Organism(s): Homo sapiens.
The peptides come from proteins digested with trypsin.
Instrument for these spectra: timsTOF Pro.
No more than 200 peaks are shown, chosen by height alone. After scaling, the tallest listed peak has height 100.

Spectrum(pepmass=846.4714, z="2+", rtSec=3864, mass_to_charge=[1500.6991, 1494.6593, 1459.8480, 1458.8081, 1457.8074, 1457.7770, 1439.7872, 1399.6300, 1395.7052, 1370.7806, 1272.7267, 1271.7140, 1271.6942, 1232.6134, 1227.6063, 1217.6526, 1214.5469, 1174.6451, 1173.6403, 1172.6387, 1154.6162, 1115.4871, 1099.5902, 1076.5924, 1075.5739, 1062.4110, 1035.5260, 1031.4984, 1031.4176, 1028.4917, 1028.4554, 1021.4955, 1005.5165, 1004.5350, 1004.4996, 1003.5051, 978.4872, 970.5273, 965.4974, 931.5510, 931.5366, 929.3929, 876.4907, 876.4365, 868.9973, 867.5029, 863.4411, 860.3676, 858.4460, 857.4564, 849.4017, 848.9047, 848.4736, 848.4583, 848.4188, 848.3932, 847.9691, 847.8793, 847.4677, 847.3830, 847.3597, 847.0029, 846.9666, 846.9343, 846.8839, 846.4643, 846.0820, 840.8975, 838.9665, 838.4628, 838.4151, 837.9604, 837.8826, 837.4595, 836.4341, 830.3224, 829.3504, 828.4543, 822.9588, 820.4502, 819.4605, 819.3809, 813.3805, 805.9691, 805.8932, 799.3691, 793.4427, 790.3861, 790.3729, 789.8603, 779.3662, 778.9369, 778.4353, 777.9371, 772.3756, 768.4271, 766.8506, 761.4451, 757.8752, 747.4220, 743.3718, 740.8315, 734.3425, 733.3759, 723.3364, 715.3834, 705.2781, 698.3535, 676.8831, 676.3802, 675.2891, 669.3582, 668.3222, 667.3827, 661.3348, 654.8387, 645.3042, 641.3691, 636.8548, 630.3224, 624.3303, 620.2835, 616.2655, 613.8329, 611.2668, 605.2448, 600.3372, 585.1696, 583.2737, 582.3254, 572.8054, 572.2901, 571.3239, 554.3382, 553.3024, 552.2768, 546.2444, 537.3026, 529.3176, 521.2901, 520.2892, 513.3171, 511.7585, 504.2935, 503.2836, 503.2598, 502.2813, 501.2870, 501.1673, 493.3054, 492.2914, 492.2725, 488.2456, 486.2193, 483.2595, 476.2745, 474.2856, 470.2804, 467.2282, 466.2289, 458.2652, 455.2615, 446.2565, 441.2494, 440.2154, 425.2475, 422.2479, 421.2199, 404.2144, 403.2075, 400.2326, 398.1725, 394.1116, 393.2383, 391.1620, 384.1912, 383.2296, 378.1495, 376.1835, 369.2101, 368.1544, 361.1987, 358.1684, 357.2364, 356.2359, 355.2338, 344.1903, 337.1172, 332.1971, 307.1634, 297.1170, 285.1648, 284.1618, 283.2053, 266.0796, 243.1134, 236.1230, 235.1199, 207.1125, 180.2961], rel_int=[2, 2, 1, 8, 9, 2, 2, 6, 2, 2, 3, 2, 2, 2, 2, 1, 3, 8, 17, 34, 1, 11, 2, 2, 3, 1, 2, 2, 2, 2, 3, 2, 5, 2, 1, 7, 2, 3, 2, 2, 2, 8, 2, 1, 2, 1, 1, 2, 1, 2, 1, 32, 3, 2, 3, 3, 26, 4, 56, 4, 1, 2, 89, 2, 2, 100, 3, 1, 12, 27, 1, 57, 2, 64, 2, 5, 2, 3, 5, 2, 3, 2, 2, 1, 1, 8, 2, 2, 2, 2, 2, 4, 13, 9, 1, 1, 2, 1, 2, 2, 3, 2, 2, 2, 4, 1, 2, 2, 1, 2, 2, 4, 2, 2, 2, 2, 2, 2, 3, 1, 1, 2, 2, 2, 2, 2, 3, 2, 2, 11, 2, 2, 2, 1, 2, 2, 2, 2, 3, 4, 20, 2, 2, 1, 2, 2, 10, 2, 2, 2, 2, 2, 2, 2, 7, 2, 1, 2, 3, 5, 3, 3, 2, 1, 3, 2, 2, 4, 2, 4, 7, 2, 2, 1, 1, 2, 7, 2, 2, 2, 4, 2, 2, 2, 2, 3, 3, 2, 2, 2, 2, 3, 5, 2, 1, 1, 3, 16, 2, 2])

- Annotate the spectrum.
  y3 +PQR	400.2326
y4 +L	513.3171
y5 +S	600.3372
y6 +F	747.4220
y8 +IA	931.5366
y10 +GS	1075.5739
y11 +P	1172.6387
y12 +V	1271.7140
y13 +V	1370.7806
y14 +S	1457.8074
y15 2+ +P	777.9371
b2 +HP	235.1199
b4 +SV	421.2199
b5 +V	520.2892
y2-H2O	285.1648
y5-H2O	582.3254
y11-H2O	1154.6162
y14-H2O	1439.7872
b4-H2O	403.2075
b5-H2O	502.2813
b8-H2O	743.3718
a5	492.2914
p-H2O 2+	837.4595
p 2+	846.4643
internal PSV	284.1618
internal IAF	332.1971
internal PSVV	383.2296
internal PSVVPG	537.3026
b2 M+1	236.1230
b4-H2O M+1	404.2144
b5-H2O M+1	503.2836
b5 M+1	521.2901
y15 2+ M+1	778.4353
y15 2+ M+2	778.9369
p-H2O 2+ M+1	837.9604
p-H2O 2+ M+2	838.4628
p-H2O 2+ M+3	838.9665
p 2+ M+1	846.9666
y11 M+1	1173.6403
y11 M+2	1174.6451
y14 M+1	1458.8081

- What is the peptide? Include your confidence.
  HPSVVPGSIAFSLPQR
Certainty: very strong
Close rivals: n/a

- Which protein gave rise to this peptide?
  Vesicle-fusing ATPase (NSF, P46459), residues 52 to 67.